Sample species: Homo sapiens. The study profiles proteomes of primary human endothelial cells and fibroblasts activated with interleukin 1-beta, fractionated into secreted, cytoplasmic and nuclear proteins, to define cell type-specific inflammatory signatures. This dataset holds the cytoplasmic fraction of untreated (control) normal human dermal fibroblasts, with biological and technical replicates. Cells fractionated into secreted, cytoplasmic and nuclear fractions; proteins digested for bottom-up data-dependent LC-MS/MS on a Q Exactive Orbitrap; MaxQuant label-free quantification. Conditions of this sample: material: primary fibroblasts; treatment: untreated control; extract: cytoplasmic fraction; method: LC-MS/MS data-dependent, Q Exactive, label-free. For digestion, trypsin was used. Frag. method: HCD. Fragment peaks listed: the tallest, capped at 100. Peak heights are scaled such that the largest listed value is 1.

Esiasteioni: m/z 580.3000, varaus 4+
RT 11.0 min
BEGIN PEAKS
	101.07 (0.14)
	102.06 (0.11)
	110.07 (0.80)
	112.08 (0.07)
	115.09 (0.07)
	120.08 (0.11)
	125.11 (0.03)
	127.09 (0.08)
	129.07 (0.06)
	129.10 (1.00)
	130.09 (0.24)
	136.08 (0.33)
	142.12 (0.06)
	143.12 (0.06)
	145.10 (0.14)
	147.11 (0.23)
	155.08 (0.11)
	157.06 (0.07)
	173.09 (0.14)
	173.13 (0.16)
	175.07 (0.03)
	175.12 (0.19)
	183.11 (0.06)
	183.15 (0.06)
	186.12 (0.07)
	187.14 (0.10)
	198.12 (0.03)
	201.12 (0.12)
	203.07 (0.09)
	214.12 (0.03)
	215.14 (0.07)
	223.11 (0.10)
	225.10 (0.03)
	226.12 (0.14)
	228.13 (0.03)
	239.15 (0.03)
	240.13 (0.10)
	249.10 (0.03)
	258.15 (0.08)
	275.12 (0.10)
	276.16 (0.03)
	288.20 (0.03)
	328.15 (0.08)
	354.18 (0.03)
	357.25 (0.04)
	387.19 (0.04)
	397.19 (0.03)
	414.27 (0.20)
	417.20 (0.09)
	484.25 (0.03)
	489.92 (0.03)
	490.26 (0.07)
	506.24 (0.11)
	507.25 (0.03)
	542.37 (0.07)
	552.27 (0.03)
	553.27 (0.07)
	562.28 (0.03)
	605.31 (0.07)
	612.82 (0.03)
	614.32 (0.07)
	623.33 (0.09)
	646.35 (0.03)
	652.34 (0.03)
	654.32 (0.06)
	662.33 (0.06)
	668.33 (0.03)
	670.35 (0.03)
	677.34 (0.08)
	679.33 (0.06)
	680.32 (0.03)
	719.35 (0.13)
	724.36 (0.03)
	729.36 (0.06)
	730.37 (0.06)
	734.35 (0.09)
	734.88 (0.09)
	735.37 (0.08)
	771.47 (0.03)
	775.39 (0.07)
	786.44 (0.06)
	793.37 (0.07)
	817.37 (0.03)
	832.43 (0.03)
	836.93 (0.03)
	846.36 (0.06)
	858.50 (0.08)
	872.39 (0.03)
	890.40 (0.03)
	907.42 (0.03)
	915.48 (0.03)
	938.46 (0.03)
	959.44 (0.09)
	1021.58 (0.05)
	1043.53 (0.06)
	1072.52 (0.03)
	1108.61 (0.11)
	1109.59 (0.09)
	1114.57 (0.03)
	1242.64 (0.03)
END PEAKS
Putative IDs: {"LSDSNKENALHSYSTQKGPLK with an M+1 precursor": "90%"}
Chemical formula: C99H161N29O35
Bond coverage: 13 of 20
Residues the ladder does not order: D3-K6, E7-A9, T15-Q16, P19-L20
Annotated peaks:
129.10	y1-H2O
110.07	Imm-H
136.08	Imm-Y
130.09	y1-NH3
147.11	y1
414.27	y4
173.13	a2
101.07	Imm-Q
201.12	b2
102.06	Imm-E
1108.61	y10
623.33	y11++
959.44	b9
735.37	y20+++
858.50	y8
542.37	y5
605.31	b11++
614.32	y11-H2O++
183.11	b2-H2O
654.32	b18+++
1021.58	y9
357.25	y3
724.36	b20+++
771.47	y7
1072.52	b10
836.93	y15++